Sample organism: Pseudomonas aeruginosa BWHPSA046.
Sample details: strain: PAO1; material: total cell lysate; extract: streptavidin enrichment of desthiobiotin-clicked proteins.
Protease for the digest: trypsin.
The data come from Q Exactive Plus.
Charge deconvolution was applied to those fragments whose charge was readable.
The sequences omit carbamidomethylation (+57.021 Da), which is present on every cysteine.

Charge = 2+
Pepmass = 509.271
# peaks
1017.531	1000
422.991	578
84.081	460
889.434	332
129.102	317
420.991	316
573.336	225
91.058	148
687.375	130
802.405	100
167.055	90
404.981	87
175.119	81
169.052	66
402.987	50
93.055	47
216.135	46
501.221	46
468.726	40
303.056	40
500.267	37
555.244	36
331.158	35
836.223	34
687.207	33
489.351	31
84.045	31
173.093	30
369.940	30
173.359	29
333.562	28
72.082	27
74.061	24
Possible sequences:
- KSDNPSITR | 99%
Mods: none
Intensity explained: 54%
Bonds covered: 5 of 8
From protein: ATP-dependent Clp protease ATP-binding subunit ClpX (clpX, Q9I2U0)
Taxon: Pseudomonas aeruginosa
Measured neutral mass: 1016.527 Da
Peak labels: 74.061 (imm. T) | 84.081 (imm. K-NH3) | 175.119 (y1+) | 216.135 (b2+) | 331.158 (b3+) | 500.267 (p-H2O++) | 573.336 (y5+) | 687.375 (y6+) | 802.405 (y7+) | 889.434 (y8+) | 1017.531 (p+)